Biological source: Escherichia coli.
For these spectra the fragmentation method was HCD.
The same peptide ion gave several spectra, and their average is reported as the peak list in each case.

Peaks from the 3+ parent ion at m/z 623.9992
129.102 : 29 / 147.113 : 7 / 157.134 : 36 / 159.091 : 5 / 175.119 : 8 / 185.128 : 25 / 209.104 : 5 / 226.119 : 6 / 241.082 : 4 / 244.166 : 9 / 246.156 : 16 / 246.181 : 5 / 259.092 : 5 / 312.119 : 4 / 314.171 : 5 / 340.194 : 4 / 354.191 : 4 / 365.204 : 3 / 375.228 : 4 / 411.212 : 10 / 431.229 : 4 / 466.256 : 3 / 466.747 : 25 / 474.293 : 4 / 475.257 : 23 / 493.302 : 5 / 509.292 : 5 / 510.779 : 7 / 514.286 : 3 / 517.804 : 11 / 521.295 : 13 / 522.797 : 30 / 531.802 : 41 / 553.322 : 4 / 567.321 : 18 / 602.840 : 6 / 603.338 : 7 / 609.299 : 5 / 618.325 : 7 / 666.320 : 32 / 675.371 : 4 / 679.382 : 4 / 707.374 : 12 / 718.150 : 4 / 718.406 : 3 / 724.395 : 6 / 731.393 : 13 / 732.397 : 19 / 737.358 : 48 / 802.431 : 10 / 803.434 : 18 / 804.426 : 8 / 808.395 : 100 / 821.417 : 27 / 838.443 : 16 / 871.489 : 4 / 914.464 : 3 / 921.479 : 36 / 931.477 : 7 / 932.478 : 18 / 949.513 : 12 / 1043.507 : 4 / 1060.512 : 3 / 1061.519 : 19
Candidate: AHRGVWNKLAAGSFEAR (almost certain)
Modified residues: none
Elemental formula: C83H128N28O22
Monoisotopic mass: 1868.9758 Da
Bonds covered: 12 of 16
From protein: D-3-phosphoglycerate dehydrogenase (serA, P0A9T0)
Location: 134-150
Organism: Escherichia coli
Order taken from the database: A1-H2, G4-V5, S13-E15
Peak labels: 175.119 -> y1+ | 246.156 -> y2+ | 609.299 -> y5+ | 666.320 -> y6+ | 737.358 -> y7+ | 808.395 -> y8+ | 921.479 -> y9+ | 209.104 -> b2+ | 365.204 -> b3+ | 521.295 -> b5+ | 707.374 -> b6+ | 354.191 -> b6++ | 821.417 -> b7+ | 411.212 -> b7++ | 949.513 -> b8+ | 475.257 -> b8++ | 531.802 -> b9++ | 567.321 -> b10++ | 602.840 -> b11++ | 932.478 -> b8-NH3+ | 466.256 -> b8-H2O++ | 466.747 -> b8-NH3++ | 522.797 -> b9-H2O++ | 493.302 -> a5+ | 679.382 -> a6+ | 618.325 -> p-NH3+++ | 157.134 -> LA-CO internal | 185.128 -> LA internal | 159.091 -> immonium W | 603.338 -> b11++ 13C